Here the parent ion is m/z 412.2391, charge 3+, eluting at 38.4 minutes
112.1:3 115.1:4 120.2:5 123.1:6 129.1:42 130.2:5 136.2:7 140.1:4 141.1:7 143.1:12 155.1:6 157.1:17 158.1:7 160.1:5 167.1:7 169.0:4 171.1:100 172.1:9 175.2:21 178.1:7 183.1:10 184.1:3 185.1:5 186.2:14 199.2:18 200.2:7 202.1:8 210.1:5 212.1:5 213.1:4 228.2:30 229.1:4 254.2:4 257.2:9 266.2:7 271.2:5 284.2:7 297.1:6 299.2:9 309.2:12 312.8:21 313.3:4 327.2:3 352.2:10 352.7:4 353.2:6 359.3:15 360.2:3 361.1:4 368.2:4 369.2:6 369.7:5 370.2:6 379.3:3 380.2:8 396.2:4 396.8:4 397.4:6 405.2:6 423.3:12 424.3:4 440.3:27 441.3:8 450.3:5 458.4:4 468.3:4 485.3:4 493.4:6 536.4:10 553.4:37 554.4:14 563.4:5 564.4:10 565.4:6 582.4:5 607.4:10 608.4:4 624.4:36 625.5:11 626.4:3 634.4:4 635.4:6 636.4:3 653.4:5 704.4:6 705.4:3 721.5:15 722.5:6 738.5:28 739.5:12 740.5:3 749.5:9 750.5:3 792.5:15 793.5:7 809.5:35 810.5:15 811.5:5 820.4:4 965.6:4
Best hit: VVAGVANALAH[Carbamidomethyl]R
Match confidence: 90%
Not ruled out: -
Formula: C53H91N19O15
Mass error: +1.0 ppm
Share of listed intensity explained: 50%
Precursor neutral mass: 1233.695 Da
Peak assignments:
171.1 a(2)+
553.4 y(4)+
624.4 y(5)+
809.5 y(7)+
738.5 y(6)+
440.3 y(3)+
175.2 y(1)+
312.8 y(5)++
199.2 b(2)+
157.1 y(1)-H2O+
810.5 y(7)+ 13C
792.5 y(7)-NH3+
554.4 y(4)+ 13C
309.2 b(4)-H2O+
739.5 y(6)+ 13C
423.3 y(3)-NH3+
625.5 y(5)+ 13C
607.4 y(5)-NH3+
352.2 y(2)-NH3+
536.4 y(4)-NH3+
441.3 y(3)+ 13C
793.5 y(7)-NH3+ 13C
369.2 y(2)+
965.6 y(9)+
424.3 y(3)-NH3+ 13C
608.4 y(5)-NH3+ 13C
327.2 b(4)+

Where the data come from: Digest: trypsin. Peptide fragmentation: HCD. Fragments were measured at unit resolution, so match them within 0.5 m/z.